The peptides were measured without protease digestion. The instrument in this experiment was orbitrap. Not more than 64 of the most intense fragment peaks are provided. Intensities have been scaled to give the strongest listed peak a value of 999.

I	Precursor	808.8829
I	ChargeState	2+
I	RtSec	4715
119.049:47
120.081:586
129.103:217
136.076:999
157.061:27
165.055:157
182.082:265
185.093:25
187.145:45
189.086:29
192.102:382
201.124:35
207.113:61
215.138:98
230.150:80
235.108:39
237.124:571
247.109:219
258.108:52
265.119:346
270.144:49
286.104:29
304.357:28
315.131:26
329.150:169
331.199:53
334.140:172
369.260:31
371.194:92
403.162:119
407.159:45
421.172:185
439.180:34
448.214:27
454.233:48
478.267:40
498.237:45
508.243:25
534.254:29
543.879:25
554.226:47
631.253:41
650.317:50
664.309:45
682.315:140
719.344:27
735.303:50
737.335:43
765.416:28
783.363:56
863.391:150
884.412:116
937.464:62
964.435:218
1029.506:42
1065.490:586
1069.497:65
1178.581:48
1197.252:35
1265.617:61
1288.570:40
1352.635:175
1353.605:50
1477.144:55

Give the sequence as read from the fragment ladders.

Precursor m/z 808.8829 at 2+ works out to 1615.751 Da neutral mass.

The y-ion series, read from the C-terminus, with a start of 19.018 (water plus a proton):
y1 182.082: +163.064 = Y
y2 329.150: +147.068 = F
y 735.303: +406.153 = a gap, left open
y 863.391: +128.088 = K
y 964.435: +101.044 = T
y 1065.490: +101.055 = T
y 1178.581: +113.091 = L/I
y 1265.617: +87.036 = S
y 1352.635: +87.018 = S
MH+ - last y ion: 264.12 = a mass that would fit T + Y

b ladder, starting at 1.007 for a proton, read from the N-terminus:
b2 265.119: +264.112 = a mass that would fit T + Y
b4 439.180: +174.061 = a mass that would fit A + C, or S + S
b 1029.506: +590.326 = a gap, left open

Joining the ladders at b 1029.506 and y 735.303: 147.04 = F
Joining the ladders at b 1029.506 and y 329.150: 259.11 = a mass that would fit C + R, or M + Q

That gives [264.112 Da]SSLTTKF[259.11 Da]FY; these steps do not settle the rest. L is written for L/I.

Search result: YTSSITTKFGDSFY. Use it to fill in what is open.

- YT: calculated 264.111, observed 264.112
- GDS: calculated 259.080, observed 259.11
Peptide mass: 1615.741 Da (calculated).

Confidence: 0.99
Peak annotations:
- immonium F, 120.081
- immonium Y, 136.076
- y_1, 182.082
- internal IT-CO, 187.145
- internal TS, 189.086
- internal SI, 201.124
- internal SF-CO, 207.113
- internal IT, 215.138
- internal TK, 230.150
- internal SF, 235.108
- a_2, 237.124
- b_2-H2O, 247.109
- b_2, 265.119
- y_2, 329.150
- internal TTK, 331.199
- b_3-H2O, 334.140
- internal FGDS, 407.159
- b_4-H2O, 421.172
- b_4, 439.180
- internal TTKF, 478.267
- b_5-H2O, 534.254
- y_6, 735.303
- y_7, 863.391
- y_8, 964.435
- b_9, 1029.506
- y_9, 1065.490
- y_10, 1178.581
- y_11, 1265.617
- y_12, 1352.635